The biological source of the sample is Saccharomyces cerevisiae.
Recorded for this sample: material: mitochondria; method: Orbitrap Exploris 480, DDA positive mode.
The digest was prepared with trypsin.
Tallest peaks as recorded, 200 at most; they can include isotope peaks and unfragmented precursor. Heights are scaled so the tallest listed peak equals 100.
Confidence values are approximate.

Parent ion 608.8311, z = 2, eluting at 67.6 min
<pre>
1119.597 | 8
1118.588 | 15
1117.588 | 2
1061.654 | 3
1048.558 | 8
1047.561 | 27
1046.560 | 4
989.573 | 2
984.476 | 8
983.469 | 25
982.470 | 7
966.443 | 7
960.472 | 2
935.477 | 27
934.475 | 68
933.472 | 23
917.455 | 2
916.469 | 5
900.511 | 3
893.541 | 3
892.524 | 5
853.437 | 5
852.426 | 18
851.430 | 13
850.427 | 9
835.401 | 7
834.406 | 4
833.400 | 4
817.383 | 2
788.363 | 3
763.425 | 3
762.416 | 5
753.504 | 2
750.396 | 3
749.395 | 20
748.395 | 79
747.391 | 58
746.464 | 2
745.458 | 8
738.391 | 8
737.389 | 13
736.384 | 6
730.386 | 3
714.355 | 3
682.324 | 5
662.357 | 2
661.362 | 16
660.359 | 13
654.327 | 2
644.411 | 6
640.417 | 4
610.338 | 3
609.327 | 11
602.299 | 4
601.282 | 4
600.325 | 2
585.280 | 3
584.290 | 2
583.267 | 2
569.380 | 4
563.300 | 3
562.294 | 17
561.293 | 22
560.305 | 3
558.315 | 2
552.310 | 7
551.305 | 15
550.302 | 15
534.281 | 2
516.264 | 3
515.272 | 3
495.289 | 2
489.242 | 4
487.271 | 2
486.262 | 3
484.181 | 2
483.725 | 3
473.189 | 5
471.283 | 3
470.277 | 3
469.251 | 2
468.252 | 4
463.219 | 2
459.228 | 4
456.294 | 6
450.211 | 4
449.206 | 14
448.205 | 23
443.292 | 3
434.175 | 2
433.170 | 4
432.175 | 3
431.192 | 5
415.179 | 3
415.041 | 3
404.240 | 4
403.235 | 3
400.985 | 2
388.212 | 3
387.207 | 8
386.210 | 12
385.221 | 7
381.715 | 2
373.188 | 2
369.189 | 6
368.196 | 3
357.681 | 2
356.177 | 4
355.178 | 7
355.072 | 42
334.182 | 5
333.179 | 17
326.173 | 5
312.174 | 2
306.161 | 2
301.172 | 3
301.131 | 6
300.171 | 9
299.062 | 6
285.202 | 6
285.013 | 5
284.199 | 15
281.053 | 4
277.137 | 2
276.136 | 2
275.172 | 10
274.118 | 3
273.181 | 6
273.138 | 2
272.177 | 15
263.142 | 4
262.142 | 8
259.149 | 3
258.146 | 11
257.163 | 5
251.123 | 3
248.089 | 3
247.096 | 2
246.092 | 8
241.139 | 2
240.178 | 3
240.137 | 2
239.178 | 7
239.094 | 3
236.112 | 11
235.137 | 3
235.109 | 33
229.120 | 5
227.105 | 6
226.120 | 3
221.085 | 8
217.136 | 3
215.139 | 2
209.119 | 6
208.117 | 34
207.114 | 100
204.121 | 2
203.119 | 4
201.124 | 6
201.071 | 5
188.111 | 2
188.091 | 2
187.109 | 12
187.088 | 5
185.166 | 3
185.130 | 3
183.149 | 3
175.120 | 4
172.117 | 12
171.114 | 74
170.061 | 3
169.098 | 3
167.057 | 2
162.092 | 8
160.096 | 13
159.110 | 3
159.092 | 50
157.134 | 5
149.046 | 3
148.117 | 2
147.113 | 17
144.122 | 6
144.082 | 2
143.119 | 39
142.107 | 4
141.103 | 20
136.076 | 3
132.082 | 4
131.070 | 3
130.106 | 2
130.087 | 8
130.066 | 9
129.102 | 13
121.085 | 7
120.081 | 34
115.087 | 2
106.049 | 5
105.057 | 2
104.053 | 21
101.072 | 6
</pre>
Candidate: VALWSVLDADK 0.99
Formula: C56H89N13O17 | Monoisotopic mass: 1215.6499 Da | Precursor mass error: -1.9 ppm | Precursor neutral mass: 1215.648 Da | Order taken from the database: none
Fragment matches: b2 at 171.114 | y7 at 747.391 | immonium W at 159.092 | a2 at 143.119 | y8 at 933.472 | y4 at 448.205 | y5 at 561.293 | y1 at 147.113 | y3 at 333.179 | b3 at 284.199 | y4 M+1 at 449.206 | y1-H2O at 129.102 | y6 at 660.359 | immonium W M+1 at 160.096 | b2 M+1 at 172.117 | LWS internal at 387.207 | y2 at 262.142 | y1-NH3 at 130.087 | WSV-H2O internal at 355.178 | b3 M+1 at 285.202 | a2 M+1 at 144.122 | y3 M+1 at 334.182 | y4 M+2 at 450.211 | y9 at 1046.560 | LWS internal M+1 at 388.212 | y9-NH3++ at 515.272 | b4 at 470.277 | WSV internal at 373.188 | y10 at 1117.588 | parent-NH3++ at 600.325 | y1 M+1 at 148.117 | y1-H2O M+1 at 130.106